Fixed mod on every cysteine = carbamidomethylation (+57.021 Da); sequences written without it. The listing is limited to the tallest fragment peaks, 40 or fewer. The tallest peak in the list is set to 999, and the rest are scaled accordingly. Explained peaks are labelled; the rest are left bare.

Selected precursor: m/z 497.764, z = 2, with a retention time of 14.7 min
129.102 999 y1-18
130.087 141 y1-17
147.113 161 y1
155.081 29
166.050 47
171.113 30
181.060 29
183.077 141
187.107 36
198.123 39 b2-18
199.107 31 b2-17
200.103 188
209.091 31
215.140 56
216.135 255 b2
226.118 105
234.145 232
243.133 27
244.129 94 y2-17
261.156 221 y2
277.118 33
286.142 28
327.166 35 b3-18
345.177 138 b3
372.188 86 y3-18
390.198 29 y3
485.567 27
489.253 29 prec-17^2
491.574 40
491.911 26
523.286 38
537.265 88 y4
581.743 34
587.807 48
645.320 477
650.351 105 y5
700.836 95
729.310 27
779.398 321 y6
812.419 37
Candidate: SKEIFENK [high]
Modifications: none | Chemical formula: C44H71N11O15 | Calculated mass: 993.5131 Da | Cleavages seen: 6 of 7 | Order taken from the database: S1-K2

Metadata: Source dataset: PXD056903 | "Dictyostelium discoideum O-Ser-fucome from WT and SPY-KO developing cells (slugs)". Material from Dictyostelium discoideum was analysed. O-fucosylated proteins of Dictyostelium discoideum slugs were captured by immunoprecipitation with anti-O-Ser-fucose antibodies. Wild-type AX3 was compared with a spy knockout lacking the O-fucosyltransferase, using three biological replicates with three technical replicates each. The sample: strain: AX3; genotype: wild type; treatment: immunoprecipitation with anti-O-Ser-fucose antibody; extract: anti-FOS immunoprecipitate. Proteolysis was carried out with trypsin. Fragment spectra were generated by HCD and measured on Q Exactive Plus.